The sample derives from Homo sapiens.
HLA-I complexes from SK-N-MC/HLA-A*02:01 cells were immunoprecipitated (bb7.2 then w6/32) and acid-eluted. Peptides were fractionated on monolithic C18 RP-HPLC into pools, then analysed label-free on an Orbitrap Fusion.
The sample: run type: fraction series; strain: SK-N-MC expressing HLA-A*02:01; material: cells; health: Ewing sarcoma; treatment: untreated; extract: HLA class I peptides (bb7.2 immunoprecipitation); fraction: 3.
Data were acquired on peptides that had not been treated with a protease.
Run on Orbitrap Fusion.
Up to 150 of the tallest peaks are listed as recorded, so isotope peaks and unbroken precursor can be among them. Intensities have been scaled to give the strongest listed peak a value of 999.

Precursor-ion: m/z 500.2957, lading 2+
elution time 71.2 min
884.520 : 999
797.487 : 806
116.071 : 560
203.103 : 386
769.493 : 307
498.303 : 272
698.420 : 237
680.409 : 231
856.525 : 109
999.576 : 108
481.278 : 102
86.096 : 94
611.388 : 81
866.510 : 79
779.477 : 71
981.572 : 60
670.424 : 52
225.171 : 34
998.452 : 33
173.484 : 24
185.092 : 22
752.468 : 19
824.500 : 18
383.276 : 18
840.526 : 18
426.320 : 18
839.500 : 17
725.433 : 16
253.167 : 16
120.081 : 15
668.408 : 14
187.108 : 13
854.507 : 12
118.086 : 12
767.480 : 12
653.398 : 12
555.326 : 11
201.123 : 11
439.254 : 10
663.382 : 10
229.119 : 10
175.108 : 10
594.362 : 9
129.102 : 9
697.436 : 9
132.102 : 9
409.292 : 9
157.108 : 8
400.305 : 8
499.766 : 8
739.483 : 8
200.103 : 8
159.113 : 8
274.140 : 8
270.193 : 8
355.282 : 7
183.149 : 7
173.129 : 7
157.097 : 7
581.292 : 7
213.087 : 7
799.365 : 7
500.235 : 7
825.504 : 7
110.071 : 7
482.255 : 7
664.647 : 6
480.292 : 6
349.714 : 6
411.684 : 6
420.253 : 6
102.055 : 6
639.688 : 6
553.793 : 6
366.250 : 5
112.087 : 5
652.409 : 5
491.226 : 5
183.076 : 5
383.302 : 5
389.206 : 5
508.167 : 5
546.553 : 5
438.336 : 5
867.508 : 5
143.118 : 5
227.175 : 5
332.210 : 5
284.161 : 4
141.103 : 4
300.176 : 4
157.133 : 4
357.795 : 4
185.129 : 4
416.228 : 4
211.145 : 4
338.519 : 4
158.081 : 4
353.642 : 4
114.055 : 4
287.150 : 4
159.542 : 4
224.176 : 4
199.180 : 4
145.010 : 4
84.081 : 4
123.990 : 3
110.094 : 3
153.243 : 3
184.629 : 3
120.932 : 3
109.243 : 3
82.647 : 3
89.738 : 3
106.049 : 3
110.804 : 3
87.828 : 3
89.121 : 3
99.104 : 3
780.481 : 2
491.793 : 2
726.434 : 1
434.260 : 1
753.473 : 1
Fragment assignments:
* 86.096 = imm L/I
* 112.087 = imm R-NH3
* 116.071 = y1
* 159.113 = internal SV-CO
* 173.129 = internal IS-CO
* 185.092 = y2-H2O
* 187.108 = internal SV
* 199.180 = internal LL-CO
* 201.123 = internal IS
* 203.103 = y2
* 227.175 = internal LL
* 229.119 = internal LD
* 253.167 = b2-NH3
* 270.193 = b2
* 274.140 = internal SVS
* 284.161 = y3-H2O
* 349.714 = b6++
* 355.282 = a3
* 366.250 = b3-NH3
* 383.276 = b3
* 389.206 = y4
* 480.292 = b4-H2O
* 481.278 = b4-NH3
* 498.303 = b4
* 594.362 = b5-NH3
* 611.388 = b5
* 670.424 = a6
* 680.409 = b6-H2O
* 698.420 = b6
* 769.493 = a7
* 779.477 = b7-H2O
* 780.481 = b7-H2O 13C
* 797.487 = b7
* 856.525 = a8
* 866.510 = b8-H2O
* 867.508 = b8-H2O 13C
* 884.520 = b8
Peptide candidates: {"RLLDISVSP": "99%"}
Chemical formula: C44H78N12O14; Mass error: +0.8 ppm